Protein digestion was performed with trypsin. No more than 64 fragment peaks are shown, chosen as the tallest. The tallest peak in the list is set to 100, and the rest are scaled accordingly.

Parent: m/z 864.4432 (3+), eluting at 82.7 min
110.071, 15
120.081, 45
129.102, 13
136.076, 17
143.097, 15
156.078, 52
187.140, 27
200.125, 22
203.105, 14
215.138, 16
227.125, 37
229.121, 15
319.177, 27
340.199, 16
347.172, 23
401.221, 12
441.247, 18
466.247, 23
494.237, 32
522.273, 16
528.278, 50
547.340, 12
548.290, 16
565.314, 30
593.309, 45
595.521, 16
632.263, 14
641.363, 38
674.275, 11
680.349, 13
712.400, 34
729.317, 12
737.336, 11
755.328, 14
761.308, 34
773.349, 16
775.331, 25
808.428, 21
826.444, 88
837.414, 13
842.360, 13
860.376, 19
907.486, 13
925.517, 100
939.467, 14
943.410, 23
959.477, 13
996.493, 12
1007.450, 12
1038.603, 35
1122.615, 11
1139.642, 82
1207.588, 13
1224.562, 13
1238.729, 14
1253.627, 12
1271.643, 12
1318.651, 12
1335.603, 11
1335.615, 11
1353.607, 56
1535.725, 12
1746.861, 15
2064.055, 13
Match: AAGFFVSTGTGGGNEVTIVNALSTLAH - very strong
Mods: none
Calculated monoisotopic mass: 2590.3027 Da
Precursor error: +1.9 ppm
Matched intensity: 65%
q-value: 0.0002
Observed mass: 2590.308 Da
Residues whose order the peaks leave open: A1-F4, T8-T10, G12-N14, L25-A26
Ion assignments: y9 (925.517); y8 (826.444); y11 (1139.642); b15 (1353.607); y1 (156.078); y5 (528.278); b6 (593.309); immonium F (120.081); y6 (641.363); y10 (1038.603); y7 (712.400); b5 (494.237); a6 (565.314); a4 (319.177); a5 (466.247); b4 (347.172); y8-18 (808.428); y4 (441.247); int TI (215.138); y3 (340.199); int EV (229.121); immonium H (110.071); b10 (939.467); y12 (1238.729); b14 (1224.562); y9-18 (907.486); b7 (680.349); b22 (2064.055); b17-18 (1535.725); b11 (996.493); y11-17 (1122.615); b15-18 (1335.603)